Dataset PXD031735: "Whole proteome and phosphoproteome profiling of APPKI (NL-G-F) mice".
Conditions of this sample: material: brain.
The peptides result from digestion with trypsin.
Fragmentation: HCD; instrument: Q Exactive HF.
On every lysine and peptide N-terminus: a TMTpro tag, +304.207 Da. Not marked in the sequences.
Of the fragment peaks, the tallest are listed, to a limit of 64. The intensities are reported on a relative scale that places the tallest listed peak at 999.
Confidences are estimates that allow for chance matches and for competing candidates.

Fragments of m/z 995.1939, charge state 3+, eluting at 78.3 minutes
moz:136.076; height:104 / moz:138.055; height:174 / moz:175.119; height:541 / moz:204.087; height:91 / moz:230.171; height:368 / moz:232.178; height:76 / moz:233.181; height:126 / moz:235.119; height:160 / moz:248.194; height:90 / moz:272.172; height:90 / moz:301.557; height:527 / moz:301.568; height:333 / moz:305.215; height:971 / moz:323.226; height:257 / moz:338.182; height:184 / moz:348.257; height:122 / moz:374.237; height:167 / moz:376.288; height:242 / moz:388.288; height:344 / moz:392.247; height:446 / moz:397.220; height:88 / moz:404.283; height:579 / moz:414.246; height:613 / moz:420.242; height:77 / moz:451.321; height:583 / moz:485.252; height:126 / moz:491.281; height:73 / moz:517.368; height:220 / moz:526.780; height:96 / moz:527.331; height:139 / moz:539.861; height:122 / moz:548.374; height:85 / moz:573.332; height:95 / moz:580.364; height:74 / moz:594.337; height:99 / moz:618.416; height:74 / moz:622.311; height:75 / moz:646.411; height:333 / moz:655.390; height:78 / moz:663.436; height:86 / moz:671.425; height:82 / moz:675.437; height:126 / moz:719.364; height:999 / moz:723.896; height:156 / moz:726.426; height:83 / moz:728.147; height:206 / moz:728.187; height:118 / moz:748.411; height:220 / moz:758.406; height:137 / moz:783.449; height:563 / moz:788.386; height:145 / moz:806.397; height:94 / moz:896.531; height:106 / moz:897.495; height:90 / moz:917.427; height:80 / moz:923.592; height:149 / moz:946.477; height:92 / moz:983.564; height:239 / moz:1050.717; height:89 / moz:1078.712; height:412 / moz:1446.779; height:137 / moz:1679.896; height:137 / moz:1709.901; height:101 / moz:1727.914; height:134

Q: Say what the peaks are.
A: y1 at 175.119; y2 at 338.182; y3 at 485.252; y4 at 622.311; y5 at 719.364; b1 at 404.283; b2 at 517.368; b3 at 646.411; b4 at 1078.712; b4++ at 539.861; y6-H3PO4 at 788.386; y7-H3PO4 at 917.427; y9-H3PO4 at 1446.779; y9-H3PO4++ at 723.896; b7-H3PO4++ at 671.425; a1 at 376.288; a3 at 618.416; a4 at 1050.717; internal-LEK at 675.437; immonium Y at 136.076; cleaved tag at 305.215

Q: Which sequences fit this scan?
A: VLEKPPS[Phospho]PKES[Phospho]PHFYR - confident